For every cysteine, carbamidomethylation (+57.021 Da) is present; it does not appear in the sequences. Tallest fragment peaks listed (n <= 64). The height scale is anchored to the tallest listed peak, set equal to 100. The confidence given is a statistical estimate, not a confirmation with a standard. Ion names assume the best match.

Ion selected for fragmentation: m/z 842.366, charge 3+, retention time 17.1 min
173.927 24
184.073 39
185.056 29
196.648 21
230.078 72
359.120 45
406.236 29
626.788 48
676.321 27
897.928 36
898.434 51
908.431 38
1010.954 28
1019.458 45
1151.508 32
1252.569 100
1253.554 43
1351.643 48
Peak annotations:
- 406.24: y4
- 908.43: y9
- 1151.51: y11 +NE
- 1252.57: y12 +T
- 626.79: y12^2
- 1351.64: y13 +V
- 676.32: y13^2
- 897.93: y17^2
- 1019.46: y19^2 +NE
- 230.08: b2 +ND
- 359.12: b3 +E
- 1010.95: y19-17^2
- 898.43: y17^2 iso1
Best match: NDEENEDSQLVTNEGSDKDASTK
Reliability: 90%
Chemical formula: C98H157N29O49 | Theoretical neutral mass: 2524.0685 Da | Explained intensity: 79% | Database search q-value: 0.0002

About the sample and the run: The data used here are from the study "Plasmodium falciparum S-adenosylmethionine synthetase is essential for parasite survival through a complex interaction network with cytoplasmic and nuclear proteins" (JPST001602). Conditions of this sample: organism: Plasmodium falciparum; strain: NF54; extract: streptavidin pull-down of biotinylated proteins; method: nanoLC-MS/MS Orbitrap Exploris 480 DDA positive mode. Proteins were digested with trypsin. The fragmentation method was HCD.